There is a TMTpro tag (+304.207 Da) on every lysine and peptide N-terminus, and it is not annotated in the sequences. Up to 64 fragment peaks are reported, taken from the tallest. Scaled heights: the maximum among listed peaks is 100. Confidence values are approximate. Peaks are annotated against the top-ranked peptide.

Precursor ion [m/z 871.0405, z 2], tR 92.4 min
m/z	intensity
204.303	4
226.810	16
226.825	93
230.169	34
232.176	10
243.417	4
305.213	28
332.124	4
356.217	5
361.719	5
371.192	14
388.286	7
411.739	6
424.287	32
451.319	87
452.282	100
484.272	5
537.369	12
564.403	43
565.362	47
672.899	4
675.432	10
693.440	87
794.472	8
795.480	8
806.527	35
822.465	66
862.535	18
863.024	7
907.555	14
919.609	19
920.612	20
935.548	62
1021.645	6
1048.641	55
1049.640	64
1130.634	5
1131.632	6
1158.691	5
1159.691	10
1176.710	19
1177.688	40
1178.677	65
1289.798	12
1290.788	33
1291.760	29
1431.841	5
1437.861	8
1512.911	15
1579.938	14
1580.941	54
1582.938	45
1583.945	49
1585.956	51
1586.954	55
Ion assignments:
451.32,y1
564.40,y2
693.44,y3
806.53,y4
919.61,y5
1176.71,y7
1289.80,y8
452.28,b1
565.36,b2
822.47,b4
935.55,b5
1048.64,b6
1177.69,b7
675.43,y3-H2O
1158.69,y7-H2O
424.29,a1
537.37,a2
794.47,a4
907.56,a5
862.54,precursor-NH3(2+)
356.22,int ELI
371.19,int IQE
484.27,int IQEL
305.21,cleaved tag
920.61,y5 isotope
1049.64,b6 isotope
Likeliest peptide: FIQELIELK
Reliability: almost certain
Modified residues: only the fixed ones
Formula: C70[13C]14H139N13[15N]4O21
Monoisotopic mass: 1740.0683 Da
Bond coverage: 7 of 8
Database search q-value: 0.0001
Neutral mass: 1740.066 Da

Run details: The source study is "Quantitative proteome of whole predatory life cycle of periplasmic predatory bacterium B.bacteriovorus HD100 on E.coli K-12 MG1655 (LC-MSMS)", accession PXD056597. Sample source (organism): Bdellovibrio bacteriovorus HD100. The sample: strain: HD100 and K-12 MG1655; material: cell pellet; genotype: wild type; medium: Ca/HEPES buffer. Digestion was done with trypsin. Measurements were performed with Orbitrap Fusion Lumos as the instrument.